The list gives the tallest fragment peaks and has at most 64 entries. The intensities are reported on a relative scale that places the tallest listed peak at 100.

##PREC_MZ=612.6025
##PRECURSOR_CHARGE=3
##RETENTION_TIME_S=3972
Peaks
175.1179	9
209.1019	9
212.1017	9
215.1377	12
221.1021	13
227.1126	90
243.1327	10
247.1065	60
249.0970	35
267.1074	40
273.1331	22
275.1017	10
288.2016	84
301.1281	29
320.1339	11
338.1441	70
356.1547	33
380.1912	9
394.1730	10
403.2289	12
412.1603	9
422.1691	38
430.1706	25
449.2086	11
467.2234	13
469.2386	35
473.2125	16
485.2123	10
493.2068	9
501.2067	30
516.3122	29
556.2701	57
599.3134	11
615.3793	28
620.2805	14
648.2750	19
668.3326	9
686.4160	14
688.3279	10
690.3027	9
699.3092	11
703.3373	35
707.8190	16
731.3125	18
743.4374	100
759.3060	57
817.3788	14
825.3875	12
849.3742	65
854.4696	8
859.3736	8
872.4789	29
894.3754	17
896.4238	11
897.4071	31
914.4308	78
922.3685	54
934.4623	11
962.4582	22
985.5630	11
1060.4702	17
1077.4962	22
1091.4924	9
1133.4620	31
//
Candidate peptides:
1. (-17.03)-QYFAEHYPNFSLEHA: confident, 99%
Elemental formula: C87H110N20O25; Monoisotopic mass: 1834.7951 Da; Intensity explained: 67%; Backbone bonds with an ion: 11 of 14; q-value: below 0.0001; Residues the ladder does not order: Q1-Y2, E5-H6, H14-A15
Ion assignments:
- y(2), 227.1126
- y(8), 914.4308
- y(3)-H2O, 338.1441
- a(2), 247.1065
- b(6), 759.3060
- y(5), 556.2701
- b(7), 922.3685
- int EH, 267.1074
- b(3), 422.1691
- y(4), 469.2386
- y(6), 703.3373
- int EH-H2O, 249.0970
- y(3), 356.1547
- b(9), 1133.4620
- y(8)-NH3, 897.4071
- b(8)-H2O++, 501.2067
- int HY, 301.1281
- int EHY, 430.1706
- int HY-CO, 273.1331
- y(9), 1077.4962
- a(6), 731.3125
- y(9)-NH3, 1060.4702
- a(7), 894.3754
- y(12)++, 707.8190
- y(7), 817.3788
- int SLEH, 467.2234
- int LE-CO, 215.1377
- y(8)-H2O, 896.4238
- y(8)-NH3++, 449.2086
- y(12)-NH3++, 699.3092
- a(3), 394.1730
- int LE, 243.1327
- b(2), 275.1017
- int PNFSLE, 688.3279
- int FAEH, 485.2123
- int PN, 212.1017
- b(4), 493.2068
- int EHY-H2O, 412.1603
- y(2)-H2O, 209.1019
- int LEH, 380.1912

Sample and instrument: Proteins were digested with trypsin. Spectra were acquired by HCD fragmentation; the instrument was Orbitrap Fusion Lumos.